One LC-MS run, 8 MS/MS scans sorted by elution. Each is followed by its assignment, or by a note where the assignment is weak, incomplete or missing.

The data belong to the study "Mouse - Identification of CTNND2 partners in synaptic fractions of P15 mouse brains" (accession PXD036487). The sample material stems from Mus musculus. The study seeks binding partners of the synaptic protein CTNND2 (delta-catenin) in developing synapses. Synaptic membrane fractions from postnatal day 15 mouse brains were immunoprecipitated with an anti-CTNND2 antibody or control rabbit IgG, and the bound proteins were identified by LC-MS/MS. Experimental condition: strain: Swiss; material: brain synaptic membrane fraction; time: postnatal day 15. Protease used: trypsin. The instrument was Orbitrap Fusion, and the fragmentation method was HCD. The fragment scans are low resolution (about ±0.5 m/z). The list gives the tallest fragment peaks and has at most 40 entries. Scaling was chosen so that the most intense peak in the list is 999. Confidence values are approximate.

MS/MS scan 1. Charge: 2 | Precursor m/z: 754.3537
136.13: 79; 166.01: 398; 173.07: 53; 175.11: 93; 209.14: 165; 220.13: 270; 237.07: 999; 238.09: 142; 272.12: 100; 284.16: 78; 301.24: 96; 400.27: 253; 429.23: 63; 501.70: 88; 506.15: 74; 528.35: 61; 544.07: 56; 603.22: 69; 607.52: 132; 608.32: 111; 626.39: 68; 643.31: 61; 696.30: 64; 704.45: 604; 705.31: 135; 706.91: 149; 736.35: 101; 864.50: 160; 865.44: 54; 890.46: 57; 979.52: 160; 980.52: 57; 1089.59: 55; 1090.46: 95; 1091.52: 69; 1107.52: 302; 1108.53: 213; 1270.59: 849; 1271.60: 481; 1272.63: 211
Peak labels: b2 = 237.07; y10 = 1270.59; y11^2 = 704.45; y10 13C = 1271.60; y9 = 1107.52; b2-17 = 220.13; b3 = 400.27; y9 13C = 1108.53; a2 = 209.14; y8 = 979.52; y7 = 864.50; y5 = 607.52; y6 = 736.35; y2 = 272.12; y9-17 = 1090.46; y1 = 175.11; imm(Y) = 136.13; y4 = 506.15; y9-17 13C = 1091.52; b5-17 = 626.39; b4 = 528.35; b5 = 643.31; y8 13C = 980.52; y9-18 = 1089.59; y7 13C = 865.44
Putative peptide: VHYQDQETSFPR picked at isotope +1
Certainty: 99%

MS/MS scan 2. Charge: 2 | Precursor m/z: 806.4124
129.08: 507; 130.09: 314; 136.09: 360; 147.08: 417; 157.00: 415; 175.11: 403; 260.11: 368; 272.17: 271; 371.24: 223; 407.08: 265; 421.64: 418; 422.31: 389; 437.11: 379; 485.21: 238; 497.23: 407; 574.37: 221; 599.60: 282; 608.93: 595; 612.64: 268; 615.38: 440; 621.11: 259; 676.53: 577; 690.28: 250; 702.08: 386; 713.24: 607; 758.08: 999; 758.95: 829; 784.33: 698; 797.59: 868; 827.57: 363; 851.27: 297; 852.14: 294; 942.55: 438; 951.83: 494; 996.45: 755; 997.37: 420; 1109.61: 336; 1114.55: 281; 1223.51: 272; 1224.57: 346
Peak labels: b9 = 996.45; b7 = 784.33; b6 = 713.24; b12^2 = 676.53; a1 = 129.08; y5 = 615.38; b9 13C = 997.37; y1 = 147.08; b4 = 497.23; y2 = 260.11; y7 = 827.57; b10 = 1109.61; y10 = 1114.55; b11 = 1223.51; y4-17 = 485.21; y3-17 = 371.24
Putative peptide: RQPDSEAPDLNQLK picked at isotope +1
Certainty: 99%

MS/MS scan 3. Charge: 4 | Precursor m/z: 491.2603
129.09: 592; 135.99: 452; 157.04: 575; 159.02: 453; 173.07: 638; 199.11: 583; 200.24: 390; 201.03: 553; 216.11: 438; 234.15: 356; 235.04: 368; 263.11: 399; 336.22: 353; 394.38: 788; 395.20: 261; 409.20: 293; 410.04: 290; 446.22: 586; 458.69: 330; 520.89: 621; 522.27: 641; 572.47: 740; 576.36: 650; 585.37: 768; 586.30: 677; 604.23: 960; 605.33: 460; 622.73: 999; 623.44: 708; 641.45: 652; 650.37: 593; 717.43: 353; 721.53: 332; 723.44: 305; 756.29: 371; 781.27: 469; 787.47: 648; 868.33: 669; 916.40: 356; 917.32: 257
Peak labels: y10^2 = 622.73; b6 = 604.23; y6^2 = 394.38; y9^2 = 572.47; y6 = 787.47; y4 = 522.27; b3^2 = 173.07; y5 = 650.37; b4 = 446.22; y1-18 = 157.04; b6 13C = 605.33; imm(Y) = 135.99; y7 = 916.40; b7 = 717.43; y3 = 409.20; y7 13C = 917.32
Putative peptide: TRSTASLTNLEHQIYAR picked at isotope +1
Certainty: 99%

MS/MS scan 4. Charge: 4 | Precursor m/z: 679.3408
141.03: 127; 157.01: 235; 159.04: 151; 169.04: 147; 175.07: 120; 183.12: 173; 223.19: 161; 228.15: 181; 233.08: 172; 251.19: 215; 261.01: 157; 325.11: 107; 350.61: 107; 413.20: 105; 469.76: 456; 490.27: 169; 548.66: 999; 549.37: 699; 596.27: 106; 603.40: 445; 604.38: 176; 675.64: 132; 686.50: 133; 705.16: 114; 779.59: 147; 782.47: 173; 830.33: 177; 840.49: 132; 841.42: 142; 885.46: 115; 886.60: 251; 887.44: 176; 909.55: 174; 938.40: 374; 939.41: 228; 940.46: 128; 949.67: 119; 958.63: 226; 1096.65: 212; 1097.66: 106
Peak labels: b6 = 603.40; b9 or y15^2 = 886.60; y1-18 or y2^2 = 157.01; y17^2 = 958.63; b2 = 251.19; b6 13C = 604.38; y17-98^2 = 909.55; b2-18 = 233.08; b5 = 490.27; a2 = 223.19; y13^2 = 779.59; y1 = 175.07; y17-18^2 = 949.67
Putative peptide: HIPAALPVSGTLSSSNPDLLQS[Phospho]HHR
Certainty: 35%
Runners-up: HIPAALPVSGTLSSS[Phospho]NPDLLQSHHR (prob. 20%); HIPAALPVSGTLSS[Phospho]SNPDLLQSHHR (prob. 15%); HIPAALPVSGTLS[Phospho]SSNPDLLQSHHR (prob. 5%)

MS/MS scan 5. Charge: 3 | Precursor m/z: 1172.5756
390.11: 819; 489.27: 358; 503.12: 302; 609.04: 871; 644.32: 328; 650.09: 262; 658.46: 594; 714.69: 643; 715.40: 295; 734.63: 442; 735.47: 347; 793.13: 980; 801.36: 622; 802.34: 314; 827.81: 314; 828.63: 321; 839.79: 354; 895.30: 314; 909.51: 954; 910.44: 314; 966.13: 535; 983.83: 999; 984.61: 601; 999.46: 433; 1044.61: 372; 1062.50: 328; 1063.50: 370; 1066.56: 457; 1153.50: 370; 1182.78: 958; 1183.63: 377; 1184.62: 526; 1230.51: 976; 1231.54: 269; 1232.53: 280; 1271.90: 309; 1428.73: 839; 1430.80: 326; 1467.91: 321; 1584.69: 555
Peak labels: y16^2 = 793.13; y12 = 1230.51; b17^2 = 909.51; b12^2 = 609.04; b14 = 1428.73; b13^2 = 658.46; y16 = 1584.69; b18^2 = 966.13; y10 = 1062.50; b16^2 = 827.81; y12 13C = 1231.54
Putative peptide: SLHTASPSHGIQVLPEYLPADAPAPDQTDSSGQK picked at isotope +1
Certainty: 60%

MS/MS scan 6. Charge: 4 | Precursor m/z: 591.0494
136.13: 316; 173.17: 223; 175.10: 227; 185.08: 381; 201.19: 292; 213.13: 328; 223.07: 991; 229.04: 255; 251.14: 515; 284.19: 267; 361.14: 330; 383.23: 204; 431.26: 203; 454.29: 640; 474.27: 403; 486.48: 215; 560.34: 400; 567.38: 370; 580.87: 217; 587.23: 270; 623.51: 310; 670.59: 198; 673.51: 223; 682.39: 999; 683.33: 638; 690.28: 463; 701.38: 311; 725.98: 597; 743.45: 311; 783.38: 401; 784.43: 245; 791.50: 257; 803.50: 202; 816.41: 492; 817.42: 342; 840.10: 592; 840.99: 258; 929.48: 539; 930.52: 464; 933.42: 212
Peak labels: b6 = 682.39; b4 = 454.29; y11^2 = 725.98; y13^2 = 840.10; y13^3 = 560.34; b5 = 567.38; y9-17^2 or y9-18^2 = 587.23; b5^2 = 284.19; y12^2 = 791.50; y5 = 673.51; y7 = 933.42; b3 = 383.23; y3 = 431.26
Putative peptide: RLLALDPMMEQEMEEIRQK picked at isotope +1
Certainty: 99%

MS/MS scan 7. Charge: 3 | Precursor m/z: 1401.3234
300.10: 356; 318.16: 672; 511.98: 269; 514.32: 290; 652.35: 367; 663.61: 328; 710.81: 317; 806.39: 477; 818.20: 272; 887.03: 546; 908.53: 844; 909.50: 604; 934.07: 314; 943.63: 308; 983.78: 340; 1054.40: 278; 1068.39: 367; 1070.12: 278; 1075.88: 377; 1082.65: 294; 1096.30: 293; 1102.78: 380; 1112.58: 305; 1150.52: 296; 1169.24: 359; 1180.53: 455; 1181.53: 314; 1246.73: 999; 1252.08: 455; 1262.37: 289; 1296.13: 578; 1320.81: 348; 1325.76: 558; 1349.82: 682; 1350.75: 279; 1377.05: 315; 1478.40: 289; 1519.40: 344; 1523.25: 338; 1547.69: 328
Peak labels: y26^2 = 1349.82; b3 = 318.16; y14^2 = 806.39; y34^3 = 1180.53; b3-18 = 300.10; y29^2 = 1519.40; y30^2 = 1547.69; b23-18^2 or b23-17^2 = 1150.52; y4 = 514.32
Putative peptide: TSEFPTPLFSGPLEPVACGSVISEGSPLTEQEESSPSHDR picked at isotope +1
Certainty: 60%

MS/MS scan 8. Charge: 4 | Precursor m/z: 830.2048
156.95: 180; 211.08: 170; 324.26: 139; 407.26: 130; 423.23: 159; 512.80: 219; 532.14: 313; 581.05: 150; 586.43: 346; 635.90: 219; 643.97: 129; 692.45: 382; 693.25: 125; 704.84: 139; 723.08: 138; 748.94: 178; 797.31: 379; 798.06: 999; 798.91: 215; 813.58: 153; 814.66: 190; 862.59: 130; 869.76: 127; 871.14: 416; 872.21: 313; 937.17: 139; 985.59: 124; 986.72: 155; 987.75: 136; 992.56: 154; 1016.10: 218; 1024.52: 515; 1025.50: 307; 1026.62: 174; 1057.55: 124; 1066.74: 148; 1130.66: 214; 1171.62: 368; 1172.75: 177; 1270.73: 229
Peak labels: y9 = 1024.52; y15^2 = 871.14; y12^2 = 692.45; y10 = 1171.62; y10^2 = 586.43; y9 13C = 1025.50; y11 = 1270.73; y11^2 = 635.90; y9^2 = 512.80; y20^2 = 1130.66; y13^2 = 748.94; y10 13C = 1172.75; y26^3 = 992.56; y7 = 813.58; y15^3 = 581.05; b14^2 = 723.08; y7^2 = 407.26; b12^2 = 643.97; b9 = 985.59
Putative peptide: LGGLFLRDLATEGTMFPLLVFPNPQKEVGR picked at isotope +2
Certainty: 99%